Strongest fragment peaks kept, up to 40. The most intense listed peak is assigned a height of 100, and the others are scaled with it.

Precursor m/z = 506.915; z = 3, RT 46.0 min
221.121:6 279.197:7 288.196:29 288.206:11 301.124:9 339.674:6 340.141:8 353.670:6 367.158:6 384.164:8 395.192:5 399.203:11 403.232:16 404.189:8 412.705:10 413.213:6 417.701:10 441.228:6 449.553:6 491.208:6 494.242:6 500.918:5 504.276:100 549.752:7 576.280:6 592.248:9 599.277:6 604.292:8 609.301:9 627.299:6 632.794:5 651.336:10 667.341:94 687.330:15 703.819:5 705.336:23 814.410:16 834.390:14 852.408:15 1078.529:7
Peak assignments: 288.206 (y2); 403.232 (y3); 504.276 (y4); 667.341 (y5); 814.410 (y6); 1078.529 (y8); 441.228 (b3); 604.292 (b4); 705.336 (b5); 852.408 (b6); 599.277 (y9-18^2); 687.330 (b5-18); 834.390 (b6-18); 417.701 (b6-18^2); 549.752 (b8-18^2); 500.918 (precursor-18^3); 491.208 (internal W(+3.99)HY)
Assignment: IW(+3.99)HYTFYTDLR - fairly confident
Elemental formula: C73H99N17O19 | Matched intensity: 66% | Bonds covered: 7 of 10 | Organism: Candidatus Lokiarchaeum | Order not fixed by the main ion series: I1-H3, L10-R11

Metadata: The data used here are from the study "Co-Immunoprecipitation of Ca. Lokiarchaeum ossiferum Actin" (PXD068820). Sampled organism(s): Candidatus Lokiarchaeum ossiferum. Experimental condition: material: formaldehyde-crosslinked cell lysate; treatment: anti-Lokiactin antibody pull-down; extract: immunoprecipitation, on-bead digest. Cleavage enzyme: trypsin. Measured on timsTOF HT.